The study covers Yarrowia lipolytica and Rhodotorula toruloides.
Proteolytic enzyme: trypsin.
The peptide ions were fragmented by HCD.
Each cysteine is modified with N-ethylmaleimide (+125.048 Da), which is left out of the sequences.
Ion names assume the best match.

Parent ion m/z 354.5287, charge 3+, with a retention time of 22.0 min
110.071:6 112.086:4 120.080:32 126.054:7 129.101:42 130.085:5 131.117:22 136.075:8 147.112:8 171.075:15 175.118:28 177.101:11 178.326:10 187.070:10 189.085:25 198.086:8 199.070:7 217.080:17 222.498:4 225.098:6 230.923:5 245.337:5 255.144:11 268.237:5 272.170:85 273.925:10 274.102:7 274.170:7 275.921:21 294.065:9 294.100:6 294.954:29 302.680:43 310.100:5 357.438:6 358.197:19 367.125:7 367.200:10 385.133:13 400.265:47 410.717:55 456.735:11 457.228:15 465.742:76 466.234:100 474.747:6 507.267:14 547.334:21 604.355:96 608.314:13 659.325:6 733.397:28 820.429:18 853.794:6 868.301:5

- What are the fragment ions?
  y1 (175.118), y2 (272.170), y3 (400.265), y4 (547.334), y4 2+ (274.170), y5 (604.355), y5 2+ (302.680), y6 (733.397), y6 2+ (367.200), y7 (820.429), y7 2+ (410.717), y8 2+ (474.747), y2-NH3 (255.144), y6-H2O 2+ (358.197), y8-H2O 2+ (465.742), y8-NH3 2+ (466.234), internal EG (187.070), internal SE-CO (189.085), internal SE-H2O (199.070), internal SE (217.080), internal SEG (274.102), immonium R-NH3 (112.086), immonium F (120.080)

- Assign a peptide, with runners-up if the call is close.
  LQSEGFKPR
Confidence in the match: 99%

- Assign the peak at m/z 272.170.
  m/z 272.170: y2, the last 2 residues (PR), charge 1+.